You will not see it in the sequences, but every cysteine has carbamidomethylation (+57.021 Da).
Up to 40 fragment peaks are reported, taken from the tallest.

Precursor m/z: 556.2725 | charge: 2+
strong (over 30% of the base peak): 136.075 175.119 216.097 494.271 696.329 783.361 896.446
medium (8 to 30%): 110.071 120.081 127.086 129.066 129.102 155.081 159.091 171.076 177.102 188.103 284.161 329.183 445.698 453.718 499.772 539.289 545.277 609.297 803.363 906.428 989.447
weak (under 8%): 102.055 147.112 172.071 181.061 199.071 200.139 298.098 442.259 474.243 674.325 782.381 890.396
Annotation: 175.119 = y1+ +R, 494.271 = y4+ +TAF, 609.297 = y5+ +N[Deamidated], 696.329 = y6+ +S, 783.361 = y7+ +S, 896.446 = y8+ +L, 216.097 = b2+ +TN, 329.183 = b3+ +L, 199.071 = b2-NH3+, 188.103 = a2+, 120.081 = immonium F
Possible identities:
1. TNLSSN[Deamidated]TAFR, almost certain
Precursor mass error: -0.1 ppm
Explained intensity: 54%
Backbone bonds with an ion: 6 of 9
Residues the ladder does not order: T1-N2, T7-F9

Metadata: The protein sample was treated with trypsin for digestion. Acquisition was done on Orbitrap Exploris 480.